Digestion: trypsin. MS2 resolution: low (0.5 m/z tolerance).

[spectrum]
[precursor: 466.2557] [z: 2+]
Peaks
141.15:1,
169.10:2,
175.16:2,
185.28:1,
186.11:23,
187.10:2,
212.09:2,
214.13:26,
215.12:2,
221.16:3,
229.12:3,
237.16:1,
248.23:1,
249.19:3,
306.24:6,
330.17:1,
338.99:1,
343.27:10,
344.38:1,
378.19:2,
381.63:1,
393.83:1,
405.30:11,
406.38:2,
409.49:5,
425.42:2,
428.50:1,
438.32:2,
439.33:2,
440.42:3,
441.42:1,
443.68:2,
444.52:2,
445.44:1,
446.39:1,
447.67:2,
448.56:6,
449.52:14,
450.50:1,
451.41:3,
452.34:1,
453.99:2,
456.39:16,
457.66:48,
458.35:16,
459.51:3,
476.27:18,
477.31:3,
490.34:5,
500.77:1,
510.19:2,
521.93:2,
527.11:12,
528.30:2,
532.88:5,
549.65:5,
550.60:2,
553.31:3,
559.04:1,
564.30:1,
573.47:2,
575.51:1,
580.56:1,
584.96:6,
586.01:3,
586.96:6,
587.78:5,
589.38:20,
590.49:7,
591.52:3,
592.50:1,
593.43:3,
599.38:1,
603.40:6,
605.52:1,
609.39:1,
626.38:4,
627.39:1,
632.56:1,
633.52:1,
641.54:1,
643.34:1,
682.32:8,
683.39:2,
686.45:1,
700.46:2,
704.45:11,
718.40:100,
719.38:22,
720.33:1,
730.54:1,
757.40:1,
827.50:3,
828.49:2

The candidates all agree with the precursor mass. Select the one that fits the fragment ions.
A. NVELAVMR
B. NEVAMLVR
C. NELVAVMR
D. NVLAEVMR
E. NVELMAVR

NVELAVMR, choice A.

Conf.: 99%
Assignments: a2 (186.11), b2 (214.13), y2 (306.24), b3 (343.27), y3 (405.30), y3 M+1 (406.38), b4 (456.39), prec-H2O²⁺ (457.66), y4 (476.27), y4 M+1 (477.31), y5 (589.38), y5 M+1 (590.49), b6 (626.38), b6 M+1 (627.39), y6 (718.40), y6 M+1 (719.38)